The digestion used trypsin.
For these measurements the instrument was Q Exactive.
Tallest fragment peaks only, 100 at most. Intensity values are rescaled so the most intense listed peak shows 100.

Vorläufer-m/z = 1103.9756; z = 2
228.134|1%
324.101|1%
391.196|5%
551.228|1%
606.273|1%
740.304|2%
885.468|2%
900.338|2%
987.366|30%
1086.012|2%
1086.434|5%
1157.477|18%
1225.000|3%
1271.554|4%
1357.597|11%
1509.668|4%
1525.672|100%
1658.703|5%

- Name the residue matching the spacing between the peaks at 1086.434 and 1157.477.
  Gap of 71.043 observed, consistent with residue mass 71.037 for alanine (A).

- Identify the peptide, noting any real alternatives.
  NLYC[Carbamidomethyl]MPASLAVSC[Carbamidomethyl]SSMQC[Carbamidomethyl]K
ID confidence: 0.99
Competing matches: none

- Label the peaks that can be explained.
  - b2, 228.134
- int. YC[Carbamidomethyl], 324.101
- b3, 391.196
- b4, 551.228
- y6, 740.304
- y7, 900.338
- y8, 987.366
- y9, 1086.434
- y10, 1157.477
- y12, 1357.597
- y14, 1525.672

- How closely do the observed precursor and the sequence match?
  Theoretical m/z 1103.9747; mass error +0.8 ppm.

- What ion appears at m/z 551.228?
  The peak at m/z 551.228 is the ion b4, which here means the first 4 residues (NLYC), charge 1+.